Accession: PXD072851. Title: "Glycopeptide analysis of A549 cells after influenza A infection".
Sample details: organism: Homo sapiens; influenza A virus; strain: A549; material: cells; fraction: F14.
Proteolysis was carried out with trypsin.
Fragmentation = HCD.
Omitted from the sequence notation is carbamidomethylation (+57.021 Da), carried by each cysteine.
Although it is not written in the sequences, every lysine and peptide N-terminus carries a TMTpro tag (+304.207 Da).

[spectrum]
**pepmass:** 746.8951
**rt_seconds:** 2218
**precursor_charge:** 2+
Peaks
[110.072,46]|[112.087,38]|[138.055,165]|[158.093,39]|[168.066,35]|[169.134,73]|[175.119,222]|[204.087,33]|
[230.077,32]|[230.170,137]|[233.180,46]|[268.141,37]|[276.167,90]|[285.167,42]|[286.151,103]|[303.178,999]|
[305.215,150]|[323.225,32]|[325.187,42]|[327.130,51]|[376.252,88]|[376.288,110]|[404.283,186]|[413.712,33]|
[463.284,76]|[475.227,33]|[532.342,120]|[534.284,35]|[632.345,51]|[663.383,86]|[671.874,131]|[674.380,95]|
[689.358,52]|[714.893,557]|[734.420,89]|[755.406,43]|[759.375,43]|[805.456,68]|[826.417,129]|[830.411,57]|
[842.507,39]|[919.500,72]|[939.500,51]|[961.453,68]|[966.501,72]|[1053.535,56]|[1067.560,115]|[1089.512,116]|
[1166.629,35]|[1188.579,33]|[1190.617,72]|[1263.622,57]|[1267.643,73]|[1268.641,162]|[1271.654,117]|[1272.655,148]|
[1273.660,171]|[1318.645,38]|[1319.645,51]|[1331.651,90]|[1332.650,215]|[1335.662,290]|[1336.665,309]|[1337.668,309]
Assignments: 112.087 (imm R-NH3) | 158.093 (y1-NH3) | 175.119 (y1) | 276.167 (y2) | 305.215 (intact tag) | 376.252 (b1) | 463.284 (b2) | 532.342 (a3) | 674.380 (b4) | 714.893 (prec-CH4SO^2+) | 755.406 (y7-CH4SO) | 966.501 (y9-CH4SO) | 1053.535 (y10-CH4SO)
Likeliest peptide: ASPNPVAM[Oxidation]ETR
ID confidence: 75%
Observed mass: 1491.776 Da